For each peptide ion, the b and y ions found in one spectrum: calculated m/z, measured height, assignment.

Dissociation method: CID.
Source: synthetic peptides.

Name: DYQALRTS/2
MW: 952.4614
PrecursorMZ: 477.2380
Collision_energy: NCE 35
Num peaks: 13
207.098 31 y2
279.098 36 b2
338.193 30 y6^2
363.199 69 y3
374.193 8 b6^2
407.156 41 b3
419.725 4 y7^2
424.717 29 b7^2
547.320 100 y5
591.277 44 b5
675.378 57 y6
747.378 61 b6
848.426 15 b7

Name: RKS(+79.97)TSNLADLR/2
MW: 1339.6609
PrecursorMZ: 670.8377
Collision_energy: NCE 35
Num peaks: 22
285.203 14 b2
288.203 100 y2
403.230 2 y3
445.241 1 y8^2
469.726 1 b8^2
474.267 1 y4
527.240 1 b9^2
553.249 2 b4
583.782 4 b10^2
587.351 4 y5
592.787 2 y10^2
640.281 5 b5
701.394 2 y6
754.324 3 b6
788.426 4 y7
867.408 1 b7
889.474 12 y8
938.445 7 b8
1053.472 56 b9
1056.472 15 y9
1166.557 2 b10
1184.567 1 y10

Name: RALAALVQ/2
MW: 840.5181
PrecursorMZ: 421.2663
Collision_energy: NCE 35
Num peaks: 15
147.076 32 y1
228.146 7 b2
242.156 1 b5^2
246.145 15 y2
298.698 2 b6^2
341.230 3 b3
348.232 15 b7^2
359.229 8 y3
412.267 27 b4
430.266 2 y4
483.304 11 b5
501.303 3 y5
596.388 25 b6
614.387 9 y6
695.456 100 b7

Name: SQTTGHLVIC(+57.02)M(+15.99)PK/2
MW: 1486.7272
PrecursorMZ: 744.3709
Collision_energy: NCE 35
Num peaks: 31
216.098 5 b2
244.166 21 y2
317.146 5 b3
382.196 8 y6^2
391.201 13 y3
412.717 5 b8^2
418.193 5 b4
438.738 10 y7^2
475.215 10 b5
507.267 26 y8^2
535.778 18 y9^2
549.274 3 b10^2
551.232 41 y4
586.302 28 y10^2
612.274 41 b6
622.792 5 b11^2
636.826 100 y11^2
664.316 100 y5
671.318 8 b12^2
725.358 79 b7
763.384 92 y6
824.426 90 b8
876.468 74 y7
937.510 62 b9
1013.527 46 y8
1070.549 74 y9
1097.541 23 b10
1171.596 21 y10
1244.576 38 b11
1272.644 28 y11
1341.629 3 b12

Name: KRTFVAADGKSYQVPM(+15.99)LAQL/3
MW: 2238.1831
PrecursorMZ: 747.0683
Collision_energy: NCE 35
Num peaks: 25
260.160 2 y2
331.198 1 y3
444.282 1 y4
445.248 3 b8^2
537.806 2 b10^2
581.322 1 b11^2
591.317 1 y5
632.388 5 b5
662.854 5 b12^2
675.858 2 y12^2
688.370 34 y6
703.425 51 b6
726.883 19 b13^2
733.371 2 y13^2
768.890 1 y14^2
776.418 100 b14^2
787.438 6 y7
824.944 1 b15^2
853.943 2 y16^2
889.489 4 b8
898.462 12 b16^2
955.004 16 b17^2
990.522 49 b18^2
1054.552 9 b19^2
1056.051 3 y19^2

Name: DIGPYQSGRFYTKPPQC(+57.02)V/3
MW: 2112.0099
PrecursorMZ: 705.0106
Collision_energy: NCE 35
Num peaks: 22
229.118 3 b2
278.117 2 y2
286.140 1 b3
561.272 3 b10^2
570.281 3 y9^2
600.281 8 y5
642.804 9 b11^2
648.332 2 y10^2
674.314 4 b6
676.843 5 y11^2
693.328 3 b12^2
720.359 9 y12^2
728.376 3 y6
757.375 7 b13^2
784.388 5 y13^2
829.424 9 y7
865.920 1 y14^2
914.446 15 y15^2
918.457 7 b16^2
942.957 100 y16^2
992.487 2 y8
998.473 3 b17^2

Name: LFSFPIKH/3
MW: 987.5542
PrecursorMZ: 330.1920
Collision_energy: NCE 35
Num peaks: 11
156.077 8 y1
247.658 8 y4^2
261.160 20 b2
284.172 4 y2
321.192 16 y5^2
364.708 80 y6^2
397.256 2 y3
417.250 1 b7^2
438.242 100 y7^2
494.309 17 y4
495.260 5 b4

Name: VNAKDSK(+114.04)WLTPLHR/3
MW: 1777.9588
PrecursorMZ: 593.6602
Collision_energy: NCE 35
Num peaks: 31
175.119 3 y1
213.135 1 y3^2
214.119 9 b2
261.661 10 y4^2
285.156 5 b3
312.178 9 y2
368.727 3 y6^2
413.251 4 b4
425.262 6 y3
429.227 8 b7^2
461.767 9 y7^2
522.315 100 y4
528.278 18 b5
578.809 40 b9^2
582.835 14 y8^2
615.310 14 b6
623.362 62 y5
626.352 9 y9^2
629.333 28 b10^2
677.859 6 b11^2
683.865 12 y10^2
734.401 6 b12^2
736.446 27 y6
747.912 10 y11^2
783.431 23 y12^2
802.931 11 b13^2
840.452 12 y13^2
857.448 9 b7
922.526 10 y7
1043.527 5 b8
1156.611 3 b9

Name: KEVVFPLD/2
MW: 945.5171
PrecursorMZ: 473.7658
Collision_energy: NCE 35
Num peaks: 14
134.045 1 y1
228.644 2 b4^2
247.129 4 y2
258.145 1 b2
344.182 92 y3
350.705 65 b6^2
357.213 7 b3
407.247 56 b7^2
456.282 73 b4
491.250 65 y4
590.318 5 y5
603.350 100 b5
700.403 7 b6
813.487 54 b7

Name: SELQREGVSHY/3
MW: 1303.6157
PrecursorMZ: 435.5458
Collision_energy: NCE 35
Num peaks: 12
182.081 3 y1
217.082 14 b2
330.166 3 b3
372.188 2 b6^2
400.698 1 b7^2
406.172 3 y3
424.206 9 y7^2
488.236 18 y8^2
505.241 1 y4
544.778 100 y9^2
562.262 5 y5
609.299 3 y10^2

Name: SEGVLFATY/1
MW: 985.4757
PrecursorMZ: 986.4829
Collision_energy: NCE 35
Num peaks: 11
283.129 1 y2
354.166 1 y3
373.172 4 b4
486.256 16 b5
501.234 15 y4
614.318 20 y5
633.324 49 b6
704.361 85 b7
713.387 3 y6
770.408 21 y7
805.409 100 b8

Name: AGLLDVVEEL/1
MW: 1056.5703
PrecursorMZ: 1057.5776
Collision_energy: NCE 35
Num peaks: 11
470.261 5 b5
489.255 1 y4
569.329 17 b6
588.324 3 y5
668.398 27 b7
703.351 3 y6
797.440 22 b8
816.435 2 y7
926.483 100 b9
929.519 3 y8
986.540 1 y9

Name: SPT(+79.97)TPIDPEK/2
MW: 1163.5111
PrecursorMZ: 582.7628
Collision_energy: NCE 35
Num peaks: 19
185.092 11 b2
276.155 5 y2
349.690 22 y6^2
366.106 7 b3
373.208 100 y3
400.213 4 y7^2
467.154 33 b4
488.235 54 y4
490.720 7 y8^2
539.247 23 y9^2
564.207 41 b5
601.319 7 y5
677.291 9 b6
698.372 91 y6
792.318 63 b7
799.420 18 y7
889.370 2 b8
980.434 5 y8
1018.413 4 b9

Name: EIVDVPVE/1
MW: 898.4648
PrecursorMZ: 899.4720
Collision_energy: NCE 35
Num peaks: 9
342.202 4 b3
344.182 44 y3
443.250 12 y4
457.229 30 b4
556.298 100 b5
558.277 3 y5
653.350 4 b6
657.345 2 y6
752.419 9 b7